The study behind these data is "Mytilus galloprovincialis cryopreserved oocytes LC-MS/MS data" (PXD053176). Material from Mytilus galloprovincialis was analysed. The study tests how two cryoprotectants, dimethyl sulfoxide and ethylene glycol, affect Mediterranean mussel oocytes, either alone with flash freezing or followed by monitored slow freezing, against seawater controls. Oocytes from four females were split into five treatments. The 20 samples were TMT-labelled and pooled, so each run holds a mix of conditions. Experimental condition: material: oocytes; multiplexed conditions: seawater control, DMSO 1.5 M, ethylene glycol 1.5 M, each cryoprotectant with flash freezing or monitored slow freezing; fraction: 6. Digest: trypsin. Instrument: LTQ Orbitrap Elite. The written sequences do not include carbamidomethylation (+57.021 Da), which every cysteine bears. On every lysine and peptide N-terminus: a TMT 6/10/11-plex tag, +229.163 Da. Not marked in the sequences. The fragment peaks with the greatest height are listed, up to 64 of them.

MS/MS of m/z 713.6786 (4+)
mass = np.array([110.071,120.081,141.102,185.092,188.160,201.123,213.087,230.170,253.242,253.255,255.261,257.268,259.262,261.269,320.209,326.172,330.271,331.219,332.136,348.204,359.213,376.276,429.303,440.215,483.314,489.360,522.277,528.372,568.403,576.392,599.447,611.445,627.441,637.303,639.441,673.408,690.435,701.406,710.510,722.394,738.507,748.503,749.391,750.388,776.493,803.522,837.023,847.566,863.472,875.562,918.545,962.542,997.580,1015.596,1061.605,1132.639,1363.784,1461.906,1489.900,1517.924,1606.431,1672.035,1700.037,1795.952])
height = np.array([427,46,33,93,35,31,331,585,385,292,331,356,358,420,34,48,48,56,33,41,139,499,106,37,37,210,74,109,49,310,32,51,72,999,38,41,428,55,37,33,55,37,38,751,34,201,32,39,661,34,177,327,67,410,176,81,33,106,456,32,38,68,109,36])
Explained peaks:
| m/z | ion |
|---|---|
| 376.276 | y1 +K |
| 489.360 | y2 +I |
| 576.392 | y3 +S |
| 690.435 | y4 +N |
| 803.522 | y5 +I |
| 918.545 | y6 +D |
| 1015.596 | y7 +P |
| 359.213 | b1 +E |
| 522.277 | b2 +Y |
| 637.303 | b3 +D |
| 750.388 | b4 +I |
| 863.472 | b5 +L |
| 962.542 | b6 +V |
| 1061.605 | b7 +V |
| 1132.639 | b8 +A |
| 1489.900 | b9 +K |
| 1700.037 | b11 +PL |
| 673.408 | y4-NH3 |
| 997.580 | y7-H2O |
| 331.219 | a1 |
| 722.394 | a4 |
| 1461.906 | a9 |
| 1672.035 | a11 |
| 185.092 | int. PD-CO |
| 201.123 | int. SI |
| 213.087 | int. PD |
| 326.172 | int. PDI |
| 348.204 | int. PLH |
| 429.303 | int. AK |
| 440.215 | int. PDIN |
| 528.372 | int. VAK |
| 568.403 | int. KPL |
| 627.441 | int. VVAK |
| 639.441 | int. AKPL |
| 110.071 | immonium H |
| 230.170 | tag ion |
Top candidate: EYDILVVAKPLHPDINSIK
Reliability: very high, 99%
Not ruled out: none in contention
Elemental formula: C124[13C]12H222N27[15N]3O35
Calculated mass: 2850.6828 Da
Error: +0.9 ppm
Intensity explained: 74%
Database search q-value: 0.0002
Protein match: Prenylcysteine oxidase / farnesylcysteine lyase (MGAL_10B029304, A0A8B6ET55)
Neutral mass: 2850.685 Da
Order not fixed by the main ion series: P10-L11